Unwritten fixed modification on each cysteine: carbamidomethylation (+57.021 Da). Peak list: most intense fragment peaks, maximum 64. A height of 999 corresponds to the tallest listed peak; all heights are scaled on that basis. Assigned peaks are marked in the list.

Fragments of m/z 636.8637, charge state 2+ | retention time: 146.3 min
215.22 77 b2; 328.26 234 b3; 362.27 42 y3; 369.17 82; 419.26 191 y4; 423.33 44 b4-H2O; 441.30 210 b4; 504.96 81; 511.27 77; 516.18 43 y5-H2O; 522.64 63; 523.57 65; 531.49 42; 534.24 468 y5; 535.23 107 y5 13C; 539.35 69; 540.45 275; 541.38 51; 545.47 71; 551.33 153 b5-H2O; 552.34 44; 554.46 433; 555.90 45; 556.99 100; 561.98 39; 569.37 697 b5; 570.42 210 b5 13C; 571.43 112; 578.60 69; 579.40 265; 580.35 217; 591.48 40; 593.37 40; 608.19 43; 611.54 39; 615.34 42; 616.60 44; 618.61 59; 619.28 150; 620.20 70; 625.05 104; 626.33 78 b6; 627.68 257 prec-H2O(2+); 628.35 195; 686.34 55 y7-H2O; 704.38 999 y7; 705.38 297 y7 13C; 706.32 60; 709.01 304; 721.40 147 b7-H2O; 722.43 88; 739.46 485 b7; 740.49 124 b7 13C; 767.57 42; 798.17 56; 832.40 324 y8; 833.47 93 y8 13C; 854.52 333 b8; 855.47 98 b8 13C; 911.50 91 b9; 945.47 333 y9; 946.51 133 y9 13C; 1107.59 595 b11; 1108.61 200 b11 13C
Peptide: TIILQGLDGPVF, probability 99%
Formula: C60H97N13O17 | Monoisotopic mass: 1271.7125 Da | Mass error: +0.2 ppm | Matched intensity: 67% | Protein's organism: Homo sapiens | Observed mass: 1271.713 Da

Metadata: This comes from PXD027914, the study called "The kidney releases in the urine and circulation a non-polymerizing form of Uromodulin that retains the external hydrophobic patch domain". The sample originates from Homo sapiens. Sample details: method: Orbitrap Fusion Lumos, chymotrypsin digest, CID. Digestion of the proteins employed chymotrypsin. The method of fragmentation was CID. Fragment masses are of low resolution, good to about 0.5 m/z.